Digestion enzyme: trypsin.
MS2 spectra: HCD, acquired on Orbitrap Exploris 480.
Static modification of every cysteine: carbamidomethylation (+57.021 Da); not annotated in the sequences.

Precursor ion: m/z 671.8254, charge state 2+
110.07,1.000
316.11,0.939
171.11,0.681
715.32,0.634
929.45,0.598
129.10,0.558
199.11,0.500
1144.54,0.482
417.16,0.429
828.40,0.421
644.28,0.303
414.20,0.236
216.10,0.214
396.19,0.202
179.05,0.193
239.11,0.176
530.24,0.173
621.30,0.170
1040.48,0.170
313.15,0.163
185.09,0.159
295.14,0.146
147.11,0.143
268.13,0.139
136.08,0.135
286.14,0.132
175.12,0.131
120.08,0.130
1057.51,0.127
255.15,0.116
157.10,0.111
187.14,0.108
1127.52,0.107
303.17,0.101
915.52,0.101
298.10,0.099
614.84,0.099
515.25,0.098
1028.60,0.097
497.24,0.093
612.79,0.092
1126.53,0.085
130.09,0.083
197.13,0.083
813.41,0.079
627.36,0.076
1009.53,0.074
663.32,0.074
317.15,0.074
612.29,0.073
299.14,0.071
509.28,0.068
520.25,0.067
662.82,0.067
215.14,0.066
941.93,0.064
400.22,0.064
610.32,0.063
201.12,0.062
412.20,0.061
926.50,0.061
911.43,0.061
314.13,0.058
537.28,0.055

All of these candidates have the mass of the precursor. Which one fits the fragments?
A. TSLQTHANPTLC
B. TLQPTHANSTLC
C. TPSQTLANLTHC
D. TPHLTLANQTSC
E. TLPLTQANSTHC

Option C. b and y ion matches: 2 for A, 3 for B, 17 for C, 4 for D and 6 for E.

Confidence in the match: 0.99
Explained peaks:
| m/z | ion |
|---|---|
| 110.07 | immonium H |
| 157.10 | int(PS-CO) |
| 171.11 | a2 |
| 179.05 | y1 |
| 185.09 | int(PS) |
| 187.14 | int(TL-CO) |
| 197.13 | int(TL-H2O) |
| 199.11 | b2 |
| 215.14 | int(TL) |
| 216.10 | int(SQ) |
| 239.11 | int(TH) |
| 268.13 | b3-H2O |
| 286.14 | b3 |
| 295.14 | int(PSQ-H2O) |
| 298.10 | y2-H2O |
| 299.14 | int(SQT-H2O) |
| 313.15 | int(PSQ) |
| 316.11 | y2 |
| 317.15 | int(SQT) |
| 396.19 | b4-H2O |
| 400.22 | int(TLAN) |
| 414.20 | b4 |
| 417.16 | y3 |
| 497.24 | b5-H2O |
| 515.25 | b5 |
| 520.25 | y9-H2O^2 |
| 530.24 | y4 |
| 610.32 | b6-H2O |
| 612.29 | y11-H2O^2 |
| 612.79 | y11-NH3^2 |
| 621.30 | y11^2 |
| 644.28 | y5 |
| 662.82 | precursor-H2O^2 |
| 663.32 | precursor-NH3^2 |
| 715.32 | y6 |
| 813.41 | b8 |
| 828.40 | y7 |
| 911.43 | y8-H2O |
| 926.50 | b9 |
| 929.45 | y8 |
| 1009.53 | b10-H2O |
| 1040.48 | y9-NH3 |
| 1057.51 | y9 |
| 1126.53 | y10-H2O |
| 1127.52 | y10-NH3 |
| 1144.54 | y10 |